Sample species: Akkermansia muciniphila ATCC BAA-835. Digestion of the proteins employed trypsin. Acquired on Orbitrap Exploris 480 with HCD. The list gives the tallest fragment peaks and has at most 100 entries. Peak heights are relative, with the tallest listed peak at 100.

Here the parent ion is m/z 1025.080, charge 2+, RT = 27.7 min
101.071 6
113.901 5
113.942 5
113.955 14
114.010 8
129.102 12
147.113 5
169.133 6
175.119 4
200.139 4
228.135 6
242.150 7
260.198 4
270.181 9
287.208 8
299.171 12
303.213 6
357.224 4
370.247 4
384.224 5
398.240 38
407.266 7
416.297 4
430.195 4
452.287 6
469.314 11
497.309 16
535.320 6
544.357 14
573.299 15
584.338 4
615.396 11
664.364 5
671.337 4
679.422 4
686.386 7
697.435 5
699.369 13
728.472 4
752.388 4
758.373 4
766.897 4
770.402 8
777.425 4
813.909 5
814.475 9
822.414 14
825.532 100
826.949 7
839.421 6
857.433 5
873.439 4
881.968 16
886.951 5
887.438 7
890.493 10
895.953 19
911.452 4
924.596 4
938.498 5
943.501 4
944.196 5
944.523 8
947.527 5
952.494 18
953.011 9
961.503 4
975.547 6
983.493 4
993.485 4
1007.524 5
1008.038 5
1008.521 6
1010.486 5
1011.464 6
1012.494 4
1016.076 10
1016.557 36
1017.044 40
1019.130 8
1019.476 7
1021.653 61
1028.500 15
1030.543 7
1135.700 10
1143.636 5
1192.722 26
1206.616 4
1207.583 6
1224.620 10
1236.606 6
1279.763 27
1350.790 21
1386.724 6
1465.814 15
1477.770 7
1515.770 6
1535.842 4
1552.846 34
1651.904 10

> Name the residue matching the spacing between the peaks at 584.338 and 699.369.
The step is 115.031; aspartate (D) has residue mass 115.027 and matches it.

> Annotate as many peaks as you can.
y1 +K: 147.113
y2 +R: 303.213
y3 +L: 416.297
y4 +Q: 544.357
y5 +A: 615.396
y6 +L: 728.472
y7 +P: 825.532
y8 +V: 924.596
y9 +P: 1021.653
y10 +N: 1135.700
y11 +G: 1192.722
y12 +S: 1279.763
y13 +A: 1350.790
y14 +D: 1465.814
y15 +S: 1552.846
y16 +V: 1651.904
y17^2 +Q: 890.493
y19^2 +GI: 975.547
b3 +VGI: 270.181
b4 +Q: 398.240
b5 +V: 497.309
b6 +S: 584.338
b7 +D: 699.369
b8 +A: 770.402
b9 +S: 857.433
b11 +GN: 1028.500
b13 +PV: 1224.620
y15-NH3: 1535.842
y17-NH3^2: 881.968
b8-H2O: 752.388
b9-H2O: 839.421
b11-H2O: 1010.486
b11-NH3: 1011.464
b13-H2O: 1206.616
b13-NH3: 1207.583
b19-NH3^2: 943.501
a2: 129.102
a4: 370.247
a5: 469.314
p-H2O^2: 1016.076
p-NH3^2: 1016.557
int QV-CO: 200.139
int QV: 228.135
int IQ: 242.150
int GIQ: 299.171
int QVSD: 430.195
int PLAQLR: 679.422
immonium Q: 101.071

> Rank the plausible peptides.
1. VGIQVSDASGNPVPLAQLRK (prob. 99%)
Probable co-eluting peptide: SLRTDLKSELNEEQFIK/2 at m/z 1025.55, with y2 260.198, b3 357.224, y3 407.266, b5 573.299, y5 664.364, b6 686.386, b7 814.475, b10 1143.636, y10 1236.606, b12 1386.724, b13 1515.770